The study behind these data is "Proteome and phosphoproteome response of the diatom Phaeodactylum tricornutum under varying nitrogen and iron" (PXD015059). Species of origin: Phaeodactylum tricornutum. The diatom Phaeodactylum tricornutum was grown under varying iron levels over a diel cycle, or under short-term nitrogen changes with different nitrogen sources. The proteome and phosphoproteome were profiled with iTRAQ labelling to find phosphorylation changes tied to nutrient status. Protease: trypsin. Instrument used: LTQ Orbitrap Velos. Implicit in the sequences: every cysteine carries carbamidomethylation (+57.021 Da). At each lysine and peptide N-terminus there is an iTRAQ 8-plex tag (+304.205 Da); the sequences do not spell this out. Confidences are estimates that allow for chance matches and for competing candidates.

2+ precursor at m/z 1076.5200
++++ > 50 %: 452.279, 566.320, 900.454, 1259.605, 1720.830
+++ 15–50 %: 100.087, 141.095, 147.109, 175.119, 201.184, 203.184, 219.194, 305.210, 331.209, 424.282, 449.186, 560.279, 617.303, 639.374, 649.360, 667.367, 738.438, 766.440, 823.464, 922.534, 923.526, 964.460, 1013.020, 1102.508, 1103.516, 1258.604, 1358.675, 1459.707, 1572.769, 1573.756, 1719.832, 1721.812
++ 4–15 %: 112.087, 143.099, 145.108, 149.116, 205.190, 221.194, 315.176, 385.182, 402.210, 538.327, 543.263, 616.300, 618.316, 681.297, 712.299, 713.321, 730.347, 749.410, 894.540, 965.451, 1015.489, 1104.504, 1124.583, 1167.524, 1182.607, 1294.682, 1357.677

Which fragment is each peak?
175.12 -> y1 +R, 452.28 -> b1 +F, 566.32 -> b2 +N, 667.37 -> b3 +T, 766.44 -> b4 +V, 823.46 -> b5 +G, 922.53 -> b6 +V, 1124.58 -> b8 +SD, 1294.68 -> b10 +GI, 315.18 -> y3-CH4SO, 402.21 -> y4-CH4SO, 449.19 -> y4-NH3, 560.28 -> y6-CH4SO, 649.36 -> b3-H2O, 749.41 -> b4-NH3, 424.28 -> a1, 538.33 -> a2, 639.37 -> a3, 738.44 -> a4, 112.09 -> imm R-NH3, 305.21 -> tag ion

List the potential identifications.
FNTVGVSDGISM[+15.9949]GTSGM[+15.9949]R
Estimated confidence: 99%

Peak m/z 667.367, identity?
Ion b3 is the peak at m/z 667.367: the first 3 residues (FNT), charge 1+.

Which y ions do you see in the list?
y1.